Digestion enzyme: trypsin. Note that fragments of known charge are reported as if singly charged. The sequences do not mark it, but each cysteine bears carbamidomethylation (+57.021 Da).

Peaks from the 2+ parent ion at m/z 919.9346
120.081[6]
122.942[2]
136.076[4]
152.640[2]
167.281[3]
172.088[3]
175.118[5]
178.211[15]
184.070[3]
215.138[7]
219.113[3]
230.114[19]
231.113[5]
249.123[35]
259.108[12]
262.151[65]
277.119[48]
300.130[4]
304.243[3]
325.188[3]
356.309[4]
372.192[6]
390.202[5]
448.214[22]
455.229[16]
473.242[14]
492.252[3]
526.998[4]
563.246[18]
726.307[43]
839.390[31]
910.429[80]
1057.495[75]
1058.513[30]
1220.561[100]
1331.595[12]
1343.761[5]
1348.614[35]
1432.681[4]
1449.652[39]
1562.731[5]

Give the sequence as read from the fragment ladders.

The precursor m/z of 919.9346 at charge 2+ translates to a neutral mass of 1837.855 Da.

The y ions, taken from the C-terminus, build up from water plus a proton (19.018):
y1 175.118: +156.100 = R
y2 262.151: +87.033 = S
y 448.214: +186.063 = a gap, perhaps W, or A + D, or E + G
y 563.246: +115.032 = D
y 726.307: +163.061 = Y
y 839.390: +113.083 = L/I
y 910.429: +71.039 = A
y 1057.495: +147.066 = F
y 1220.561: +163.066 = Y
y 1348.614: +128.053 = Q
y 1449.652: +101.038 = T
y 1562.731: +113.079 = L/I
Final y -> MH+: 276.13 = a gap, perhaps E + F, or L/I + Y

b ions, from the N-terminus, starting at a proton (1.007):
b2 277.119: +276.112 = a gap, perhaps E + F
b3 390.202: +113.083 = L/I

These steps get as far as {276.112}LTQYFALYD{186.063}SR, leaving the gaps open. Read L as L or I.

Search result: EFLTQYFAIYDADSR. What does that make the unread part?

276.112: EF, 276.111 by calculation
186.063: AD, 186.064 by calculation
Total: 1837.852 Da calculated, 1837.855 Da from the precursor.

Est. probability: 0.99
What each peak is:
120.081 imm F
136.076 imm Y
175.118 y1
215.138 int LT
219.113 int FA
230.114 int TQ
249.123 a2
259.108 b2-H2O
262.151 y2
277.119 b2
372.192 b3-H2O
390.202 b3
448.214 y4
473.242 b4-H2O
563.246 y5
726.307 y6
839.390 y7
910.429 y8
1057.495 y9
1220.561 y10
1331.595 y11-NH3
1348.614 y11
1449.652 y12
1562.731 y13